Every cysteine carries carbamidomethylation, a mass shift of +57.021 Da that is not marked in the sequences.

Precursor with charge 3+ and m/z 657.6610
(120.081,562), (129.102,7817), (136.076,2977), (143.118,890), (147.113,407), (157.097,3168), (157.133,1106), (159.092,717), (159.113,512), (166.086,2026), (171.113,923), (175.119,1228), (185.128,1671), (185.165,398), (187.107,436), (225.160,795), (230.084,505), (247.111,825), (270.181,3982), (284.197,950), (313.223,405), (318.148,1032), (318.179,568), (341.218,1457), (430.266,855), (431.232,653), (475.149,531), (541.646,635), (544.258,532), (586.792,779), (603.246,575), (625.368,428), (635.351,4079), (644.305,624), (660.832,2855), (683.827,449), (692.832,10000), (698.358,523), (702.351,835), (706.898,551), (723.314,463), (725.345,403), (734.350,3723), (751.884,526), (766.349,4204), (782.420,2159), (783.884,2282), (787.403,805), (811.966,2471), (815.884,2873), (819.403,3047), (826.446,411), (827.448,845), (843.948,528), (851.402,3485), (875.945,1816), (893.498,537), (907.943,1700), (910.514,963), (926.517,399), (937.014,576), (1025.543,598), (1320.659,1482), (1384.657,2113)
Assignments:
175.12 y1
635.35 y5
318.18 y5^2
782.42 y6
910.51 y7
1025.54 y8
586.79 y9^2
644.31 y10^2
1384.66 y11
692.83 y11^2
766.35 y12^2
815.88 y13^2
851.40 y14^2
907.94 y15^2
157.10 b2
270.18 b3
341.22 b4
1320.66 y11-CH4SO
660.83 y11-CH4SO^2
683.83 y11-H2O^2
734.35 y12-CH4SO^2
783.88 y13-CH4SO^2
819.40 y14-CH4SO^2
875.95 y15-CH4SO^2
129.10 a2
313.22 a4
143.12 internal AV-CO
157.13 internal LA-CO
171.11 internal AV
185.13 internal LA
247.11 internal VM(+15.99)
284.20 internal VLA
318.15 internal AVM(+15.99)
431.23 internal LAVM(+15.99)
475.15 internal PDM(+15.99)D
603.25 internal PDM(+15.99)DK
120.08 imm F
136.08 imm Y
Possible sequences: {"GVLAVM(+15.99)PDM(+15.99)DKFPYTVR": 0.99}
Mods: oxidation on M6 and oxidation on M9; Formula: C88H139N21O26S2; Calculated mass: 1969.9642 Da; Precursor mass error: -1.5 ppm; Explained intensity: 82%; Bond coverage: 12 of 16; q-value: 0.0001; Neutral mass: 1969.961 Da; Residues the ladder does not order: G1-V2, P13-V16

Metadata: The digesting enzyme was trypsin. MS/MS on Orbitrap Exploris 480, fragmentation by HCD.